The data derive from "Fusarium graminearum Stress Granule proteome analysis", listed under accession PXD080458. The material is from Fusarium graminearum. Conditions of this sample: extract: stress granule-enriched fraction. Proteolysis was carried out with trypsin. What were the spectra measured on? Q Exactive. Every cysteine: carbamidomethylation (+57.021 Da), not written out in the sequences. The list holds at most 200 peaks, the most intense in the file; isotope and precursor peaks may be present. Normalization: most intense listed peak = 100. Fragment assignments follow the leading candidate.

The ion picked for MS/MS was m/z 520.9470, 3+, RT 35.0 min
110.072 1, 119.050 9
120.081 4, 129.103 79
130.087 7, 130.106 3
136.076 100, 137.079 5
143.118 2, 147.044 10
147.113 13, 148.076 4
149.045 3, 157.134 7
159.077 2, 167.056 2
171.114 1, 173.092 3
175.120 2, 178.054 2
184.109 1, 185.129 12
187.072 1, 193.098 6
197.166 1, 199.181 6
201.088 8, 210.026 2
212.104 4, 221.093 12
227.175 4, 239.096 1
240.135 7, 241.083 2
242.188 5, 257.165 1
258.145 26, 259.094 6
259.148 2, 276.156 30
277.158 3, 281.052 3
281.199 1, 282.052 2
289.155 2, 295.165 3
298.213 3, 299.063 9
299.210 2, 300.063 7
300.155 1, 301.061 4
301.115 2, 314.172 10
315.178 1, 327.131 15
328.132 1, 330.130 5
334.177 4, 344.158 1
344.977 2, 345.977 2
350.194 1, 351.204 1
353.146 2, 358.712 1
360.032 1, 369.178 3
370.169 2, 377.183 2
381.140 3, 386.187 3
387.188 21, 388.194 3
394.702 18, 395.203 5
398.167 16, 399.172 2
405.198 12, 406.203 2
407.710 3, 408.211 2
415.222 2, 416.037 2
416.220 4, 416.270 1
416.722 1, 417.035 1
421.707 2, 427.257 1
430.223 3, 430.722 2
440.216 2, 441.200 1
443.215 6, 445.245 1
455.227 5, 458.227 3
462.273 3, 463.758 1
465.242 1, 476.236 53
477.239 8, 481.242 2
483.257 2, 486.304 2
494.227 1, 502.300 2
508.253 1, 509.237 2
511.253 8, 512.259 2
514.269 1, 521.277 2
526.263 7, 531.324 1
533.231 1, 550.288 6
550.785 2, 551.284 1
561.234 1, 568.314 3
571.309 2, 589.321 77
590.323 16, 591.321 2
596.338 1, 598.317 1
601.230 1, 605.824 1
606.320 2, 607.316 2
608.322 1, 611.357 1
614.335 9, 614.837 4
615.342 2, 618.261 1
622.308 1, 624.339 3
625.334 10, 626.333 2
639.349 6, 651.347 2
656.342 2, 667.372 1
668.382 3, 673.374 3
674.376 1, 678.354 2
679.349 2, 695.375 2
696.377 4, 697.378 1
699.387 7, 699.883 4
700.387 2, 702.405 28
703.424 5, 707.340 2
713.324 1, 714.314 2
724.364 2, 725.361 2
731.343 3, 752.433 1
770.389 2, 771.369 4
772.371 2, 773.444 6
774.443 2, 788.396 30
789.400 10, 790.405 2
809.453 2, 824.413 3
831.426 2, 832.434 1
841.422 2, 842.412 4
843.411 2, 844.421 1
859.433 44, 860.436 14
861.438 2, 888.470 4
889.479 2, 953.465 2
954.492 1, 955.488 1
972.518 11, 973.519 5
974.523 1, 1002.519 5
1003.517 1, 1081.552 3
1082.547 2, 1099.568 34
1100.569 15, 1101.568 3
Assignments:
- 147.113: y1 +K
- 276.156: y2 +E
- 405.198: y3 +E
- 476.236: y4 +A
- 589.321: y5 +L
- 295.165: y5++
- 702.405: y6 +I
- 773.444: y7 +A
- 888.470: y8 +D
- 1002.519: y9 +N
- 1099.568: y10 +P
- 550.288: y10++
- 614.335: y11++ +K
- 699.387: y13++ +GL
- 221.093: b2 +YG
- 334.177: b3 +L
- 462.273: b4 +K
- 673.374: b6 +PN
- 788.396: b7 +D
- 394.702: b7++
- 859.433: b8 +A
- 430.223: b8++
- 972.518: b9 +I
- 129.103: y1-H2O
- 130.087: y1-NH3
- 258.145: y2-H2O
- 387.188: y3-H2O
- 458.227: y4-H2O
- 571.309: y5-H2O
- 1081.552: y10-H2O
- 605.824: y11-NH3++
- 445.245: b4-NH3
- 656.342: b6-NH3
- 770.389: b7-H2O
- 771.369: b7-NH3
- 386.187: b7-NH3++
- 841.422: b8-H2O
- 842.412: b8-NH3
- 421.707: b8-NH3++
- 193.098: a2
- 143.118: internal-GL-CO
- 157.134: internal-AI-CO
- 159.077: internal-DA-CO
- 171.114: internal-GL
- 173.092: internal-AE-CO
- 184.109: internal-PN-CO
- 185.129: internal-AI
- 187.072: internal-DA
- 199.181: internal-IL-CO
- 201.088: internal-AE
- 212.104: internal-PN
- 227.175: internal-IL
- 241.083: internal-EE-H2O
- 242.188: internal-LK
- 259.094: internal-EE
- 298.213: internal-AIL
- 299.210: internal-GLK
- 300.155: internal-DAI
- 301.115: internal-NDA
- 314.172: internal-LAE
- 327.131: internal-PND
- 330.130: internal-AEE
- 398.167: internal-PNDA
- 427.257: internal-ILAE
- 443.215: internal-LAEE
- 455.227: internal-KPND
- 511.253: internal-PNDAI
- 624.339: internal-PNDAIL
- 136.076: immonium Y
- 130.106: y1-H2O 13C
- 137.079: immonium Y 13C
- 259.148: y2-H2O 13C
- 277.158: y2 13C
- 315.178: internal-LAE 13C
- 328.132: internal-PND 13C
- 388.194: y3-H2O 13C
- 395.203: b7++ 13C
- 399.172: internal-PNDA 13C
- 406.203: y3 13C
- 430.722: b8++ 13C
- 477.239: y4 13C
- 512.259: internal-PNDAI 13C
- 550.785: y10++ 13C
- 551.284: y10++ 13C2
- 590.323: y5 13C
- 591.321: y5 13C2
- 614.837: y11++ 13C
- 615.342: y11++ 13C2
- 674.376: b6 13C
- 699.883: y13++ 13C
- 700.387: y13++ 13C2
- 772.371: b7-NH3 13C
- 774.443: y7 13C
- 789.400: b7 13C
- 790.405: b7 13C2
- 843.411: b8-NH3 13C
- 844.421: b8-NH3 13C2
- 860.436: b8 13C
- 861.438: b8 13C2
- 889.479: y8 13C
- 973.519: b9 13C
- 974.523: b9 13C2
- 1003.517: y9 13C
- 1082.547: y10-H2O 13C
- 1100.569: y10 13C
- 1101.568: y10 13C2
Proposed peptide: YGLKPNDAILAEEK (99%)
Monoisotopic mass: 1559.8195 Da; Bonds covered: 13 of 13; From protein: adenosine kinase (FUG_LOCUS245057, A0A4U9ETQ3); Residues: 112-125; Residues the ladder does not order: none